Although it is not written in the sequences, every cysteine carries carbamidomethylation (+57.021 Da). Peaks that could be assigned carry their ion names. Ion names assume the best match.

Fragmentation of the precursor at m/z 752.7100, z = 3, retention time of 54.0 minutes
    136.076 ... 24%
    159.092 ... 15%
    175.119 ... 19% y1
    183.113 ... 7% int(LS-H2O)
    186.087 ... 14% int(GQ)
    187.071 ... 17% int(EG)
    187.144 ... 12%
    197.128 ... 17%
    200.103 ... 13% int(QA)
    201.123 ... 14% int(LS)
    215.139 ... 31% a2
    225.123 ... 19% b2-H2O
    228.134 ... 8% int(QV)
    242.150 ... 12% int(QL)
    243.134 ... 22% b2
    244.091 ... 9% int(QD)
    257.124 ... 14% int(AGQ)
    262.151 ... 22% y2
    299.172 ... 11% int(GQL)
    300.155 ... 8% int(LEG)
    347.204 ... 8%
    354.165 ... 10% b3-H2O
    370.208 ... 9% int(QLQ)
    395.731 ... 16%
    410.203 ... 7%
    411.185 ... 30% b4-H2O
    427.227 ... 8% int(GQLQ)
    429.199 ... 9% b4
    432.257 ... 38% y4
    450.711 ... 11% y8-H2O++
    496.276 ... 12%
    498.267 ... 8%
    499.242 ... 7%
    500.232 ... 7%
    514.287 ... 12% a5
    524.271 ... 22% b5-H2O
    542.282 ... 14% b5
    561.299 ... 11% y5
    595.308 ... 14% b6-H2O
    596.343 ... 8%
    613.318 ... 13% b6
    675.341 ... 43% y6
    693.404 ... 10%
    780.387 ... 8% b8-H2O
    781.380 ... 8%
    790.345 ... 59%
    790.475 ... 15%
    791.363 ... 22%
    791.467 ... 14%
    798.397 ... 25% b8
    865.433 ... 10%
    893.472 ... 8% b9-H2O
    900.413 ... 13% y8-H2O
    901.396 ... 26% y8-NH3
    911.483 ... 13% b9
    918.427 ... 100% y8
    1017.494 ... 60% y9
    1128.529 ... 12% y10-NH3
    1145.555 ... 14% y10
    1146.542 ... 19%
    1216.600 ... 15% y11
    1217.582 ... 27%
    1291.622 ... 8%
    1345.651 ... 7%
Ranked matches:
* ELEGLAGQLQAQVQDNEGLSR as its M+1 isotope (confidence 0.50)
* ELEGLAGQLQAQ[+0.9840]VQDNEGLSR (confidence 0.20)
* ELEGLAGQLQ[+0.9840]AQVQDNEGLSR (confidence 0.15)
Protein match: Golgin subfamily A member 2 (GOLGA2, Q08379)

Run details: The analysed material came from Homo sapiens. Cleavage enzyme: trypsin. The method of fragmentation was HCD.